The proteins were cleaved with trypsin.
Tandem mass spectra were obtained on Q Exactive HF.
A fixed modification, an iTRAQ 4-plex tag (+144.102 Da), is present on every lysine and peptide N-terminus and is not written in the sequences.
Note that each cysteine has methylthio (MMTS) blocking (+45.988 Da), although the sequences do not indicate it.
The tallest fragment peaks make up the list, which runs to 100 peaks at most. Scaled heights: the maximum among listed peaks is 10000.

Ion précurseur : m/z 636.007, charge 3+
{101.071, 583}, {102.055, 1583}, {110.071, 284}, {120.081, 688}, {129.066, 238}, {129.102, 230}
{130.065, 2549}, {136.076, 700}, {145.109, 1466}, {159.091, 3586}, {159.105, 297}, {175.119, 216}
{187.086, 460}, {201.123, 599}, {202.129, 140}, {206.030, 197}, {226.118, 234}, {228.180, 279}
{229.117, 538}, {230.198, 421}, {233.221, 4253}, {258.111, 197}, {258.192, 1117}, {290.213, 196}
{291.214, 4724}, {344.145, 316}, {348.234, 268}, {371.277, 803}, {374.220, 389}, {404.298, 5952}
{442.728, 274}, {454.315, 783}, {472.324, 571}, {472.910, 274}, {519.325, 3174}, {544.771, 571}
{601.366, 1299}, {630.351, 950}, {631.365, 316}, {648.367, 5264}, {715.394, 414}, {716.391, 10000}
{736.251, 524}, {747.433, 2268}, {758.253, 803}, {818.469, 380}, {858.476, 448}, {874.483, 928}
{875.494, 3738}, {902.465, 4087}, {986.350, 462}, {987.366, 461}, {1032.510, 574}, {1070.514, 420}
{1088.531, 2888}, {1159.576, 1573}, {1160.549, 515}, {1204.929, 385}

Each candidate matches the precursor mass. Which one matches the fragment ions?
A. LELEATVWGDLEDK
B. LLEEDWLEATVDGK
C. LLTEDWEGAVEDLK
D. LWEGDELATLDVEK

It's C: LLTEDWEGAVEDLK.

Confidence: 99%
Peaks accounted for: int GA-CO at 101.071, E immonium at 102.055, int GA at 129.066, intact tag at 145.109, W immonium at 159.091, int VE-CO at 201.123, int VE at 229.117, a1 at 230.198, b1 at 258.192, y1 at 291.214, int VED at 344.145, b2 at 371.277, y5(2+) at 374.220, y2 at 404.298, b3-H2O at 454.315, b3 at 472.324, y3 at 519.325, b4 at 601.366, y4-H2O at 630.351, y4 at 648.367, b5 at 716.391, y5 at 747.433, y6 at 818.469, y7-NH3 at 858.476, y7 at 875.494, b6 at 902.465, b8-H2O at 1070.514, b8 at 1088.531, b9 at 1159.576